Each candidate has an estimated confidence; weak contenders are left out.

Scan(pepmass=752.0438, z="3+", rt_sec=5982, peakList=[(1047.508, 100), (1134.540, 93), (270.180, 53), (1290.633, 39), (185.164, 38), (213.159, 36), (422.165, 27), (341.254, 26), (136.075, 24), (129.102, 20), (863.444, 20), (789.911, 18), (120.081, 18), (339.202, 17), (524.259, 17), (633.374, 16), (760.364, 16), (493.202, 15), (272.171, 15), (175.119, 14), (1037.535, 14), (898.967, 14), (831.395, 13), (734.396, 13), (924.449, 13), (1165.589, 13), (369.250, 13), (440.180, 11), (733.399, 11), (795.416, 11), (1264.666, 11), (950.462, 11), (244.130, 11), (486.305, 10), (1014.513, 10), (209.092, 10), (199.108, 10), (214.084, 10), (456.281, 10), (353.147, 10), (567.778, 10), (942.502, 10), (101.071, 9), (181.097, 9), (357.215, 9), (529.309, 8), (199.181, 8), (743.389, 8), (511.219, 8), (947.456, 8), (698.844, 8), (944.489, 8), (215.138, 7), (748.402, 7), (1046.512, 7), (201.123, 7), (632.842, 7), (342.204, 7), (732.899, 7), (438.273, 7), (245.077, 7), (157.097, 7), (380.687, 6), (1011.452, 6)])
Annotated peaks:
mz,ion
863.444,y15++
789.911,y14++
120.081,immonium F
272.171,y2+
175.119,y1+
1037.535,y9+
898.967,y16++
924.449,y8+
1165.589,y10+
440.180,b5-H2O+
733.399,y13++ M+1
795.416,y7+
1264.666,y11+
1014.513,y19++
209.092,b2-H2O+
199.108,a2+
353.147,b4-H2O+
942.502,y17++
101.071,immonium Q
529.309,y5+
511.219,b6-H2O+
632.842,y11++
732.899,y13++
First choice: EPSGSAFNSIVQLEHESGIPR (confident, 99%)
Elemental formula: C97H152N28O34
Monoisotopic mass: 2253.1026 Da
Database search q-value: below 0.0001
Precursor neutral mass: 2253.110 Da
Likely co-fragmented peptide: VLGVSPSDDFPTIR/2 at m/z 751.90, with b2+ 213.159, b3+ 270.180, b4+ 369.250, b5+ 456.281, y4+ 486.305, y5+ 633.374, y6+ 748.402, y8+ 950.462, y9+ 1047.508, y10+ 1134.540, y12+ 1290.633

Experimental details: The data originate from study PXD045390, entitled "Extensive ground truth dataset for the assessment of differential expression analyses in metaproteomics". The peptides come from proteins digested with trypsin. Spectra were recorded on Orbitrap Exploris 480 using HCD fragmentation.